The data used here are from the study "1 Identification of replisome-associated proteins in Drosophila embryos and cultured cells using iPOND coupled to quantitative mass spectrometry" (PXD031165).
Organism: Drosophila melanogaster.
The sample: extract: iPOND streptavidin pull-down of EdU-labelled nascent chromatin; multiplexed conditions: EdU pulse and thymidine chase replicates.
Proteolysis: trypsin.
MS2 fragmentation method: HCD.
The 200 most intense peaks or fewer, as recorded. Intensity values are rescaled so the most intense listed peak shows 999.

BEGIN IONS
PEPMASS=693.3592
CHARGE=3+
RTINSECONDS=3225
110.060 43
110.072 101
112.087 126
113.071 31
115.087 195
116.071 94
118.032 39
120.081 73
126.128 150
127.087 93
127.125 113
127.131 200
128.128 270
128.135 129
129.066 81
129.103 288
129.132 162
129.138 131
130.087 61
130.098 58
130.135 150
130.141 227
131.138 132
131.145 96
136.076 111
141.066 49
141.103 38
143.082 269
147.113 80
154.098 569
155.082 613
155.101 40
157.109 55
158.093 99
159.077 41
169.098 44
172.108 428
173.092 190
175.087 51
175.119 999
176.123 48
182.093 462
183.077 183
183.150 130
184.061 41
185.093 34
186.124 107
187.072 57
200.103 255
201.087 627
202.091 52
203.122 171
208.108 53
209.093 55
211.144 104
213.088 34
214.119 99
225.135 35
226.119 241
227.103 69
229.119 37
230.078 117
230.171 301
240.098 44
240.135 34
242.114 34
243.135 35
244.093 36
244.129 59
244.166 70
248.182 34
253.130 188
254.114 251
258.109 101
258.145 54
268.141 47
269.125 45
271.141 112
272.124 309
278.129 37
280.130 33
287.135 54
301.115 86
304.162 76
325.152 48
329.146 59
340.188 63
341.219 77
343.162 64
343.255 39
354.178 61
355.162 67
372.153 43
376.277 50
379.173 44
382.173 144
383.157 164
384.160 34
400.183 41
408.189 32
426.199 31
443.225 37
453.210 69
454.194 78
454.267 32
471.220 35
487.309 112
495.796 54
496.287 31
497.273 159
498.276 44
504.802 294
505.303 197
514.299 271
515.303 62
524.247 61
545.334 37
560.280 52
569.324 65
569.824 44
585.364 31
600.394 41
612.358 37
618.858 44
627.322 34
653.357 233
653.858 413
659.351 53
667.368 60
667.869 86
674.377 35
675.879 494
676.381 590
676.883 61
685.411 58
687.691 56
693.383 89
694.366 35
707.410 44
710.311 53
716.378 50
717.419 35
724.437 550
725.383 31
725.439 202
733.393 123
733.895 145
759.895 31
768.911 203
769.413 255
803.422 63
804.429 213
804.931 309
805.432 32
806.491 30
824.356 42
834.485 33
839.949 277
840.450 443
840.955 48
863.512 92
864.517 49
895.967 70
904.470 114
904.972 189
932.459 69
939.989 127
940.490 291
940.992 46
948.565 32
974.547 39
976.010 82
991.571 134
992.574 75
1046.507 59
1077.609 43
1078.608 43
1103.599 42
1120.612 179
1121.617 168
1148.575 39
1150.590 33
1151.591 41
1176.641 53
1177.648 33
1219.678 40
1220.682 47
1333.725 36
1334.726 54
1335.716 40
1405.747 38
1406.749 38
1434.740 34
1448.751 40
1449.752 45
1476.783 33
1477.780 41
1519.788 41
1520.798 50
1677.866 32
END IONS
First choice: QAAEAAADNVEQRPLPLER
Estimated confidence: high
Not ruled out: nothing close
Monoisotopic mass: 2077.0552 Da
Precursor mass error: +0.3 ppm
Matched intensity: 68%
Protein: NADH dehydrogenase [ubiquinone] 1 alpha subcomplex assembly factor 4 (NdufAF4, Q9VH39)
Species: Drosophila melanogaster
Residues the ladder does not order: Q1-A2, Q12-R13, P14-L15, P16-L17
Peaks accounted for: 175.12 [y1], 304.16 [y2], 514.30 [y4], 724.44 [y6], 504.80 [y8(2+)], 569.32 [y9(2+)], 618.86 [y10(2+)], 675.88 [y11(2+)], 733.39 [y12(2+)], 768.91 [y13(2+)], 804.43 [y14(2+)], 839.95 [y15(2+)], 904.47 [y16(2+)], 939.99 [y17(2+)], 200.10 [b2], 271.14 [b3], 400.18 [b4], 471.22 [b5], 157.11 [y1-18], 158.09 [y1-17], 287.14 [y2-17], 496.29 [y4-18], 497.27 [y4-17], 707.41 [y6-17], 863.51 [y7-17], 991.57 [y8-17], 495.80 [y8-18(2+)], 1120.61 [y9-17], 1219.68 [y10-17], 1333.73 [y11-17], 667.37 [y11-17(2+)], 1448.75 [y12-17], 1519.79 [y13-17], 182.09 [b2-18], 183.08 [b2-17], 253.13 [b3-18], 254.11 [b3-17], 382.17 [b4-18], 383.16 [b4-17], 453.21 [b5-18], 454.19 [b5-17], 524.25 [b6-18], 710.31 [b8-18], 824.36 [b9-18], 172.11 [a2], 443.23 [a5], 687.69 [p-17(3+)], 115.09 [int(AA-28)], 143.08 [int(AA)], 159.08 [int(AD-28)], 173.09 [int(AE-28)], 183.15 [int(PL-28)], 186.12 [int(NV-28)], 187.07 [int(AD)], 201.09 [int(AE)], 211.14 [int(PL)], 214.12 [int(NV)], 229.12 [int(VE)], 230.08 [int(DN)], 240.10 [int(EQ-18)], 243.14 [int(LE)], 258.11 [int(EQ)], 272.12 [int(AAE)], 301.12 [int(ADN)], 325.15 [int(NVE-18)], 329.15 [int(DNV)], 340.19 [int(PLE)], 343.16 [int(NVE)], 372.15 [int(AADN)], 112.09 [imm(R-17)], 126.13 [tag reporter], 127.13 [tag reporter], 127.13 [tag reporter], 128.13 [tag reporter], 128.14 [tag reporter], 129.13 [tag reporter], 129.14 [tag reporter], 130.14 [tag reporter], 130.14 [tag reporter], 131.14 [tag reporter], 131.15 [tag reporter], 176.12 [y1+i], 202.09 [int(AE)+i], 384.16 [b4-17+i], 498.28 [y4-17+i], 505.30 [y8(2+)+i], 515.30 [y4+i], 569.82 [y9(2+)+i], 667.87 [y11-17(2+)+i], 676.38 [y11(2+)+i], 676.88 [y11(2+)+2i], 725.44 [y6+i], 733.90 [y12(2+)+i], 769.41 [y13(2+)+i], 804.93 [y14(2+)+i], 805.43 [y14(2+)+2i], 840.45 [y15(2+)+i], 840.96 [y15(2+)+2i], 864.52 [y7-17+i], 904.97 [y16(2+)+i], 992.57 [y8-17+i], 1121.62 [y9-17+i], 1220.68 [y10-17+i], 1334.73 [y11-17+i], 1449.75 [y12-17+i], 1520.80 [y13-17+i]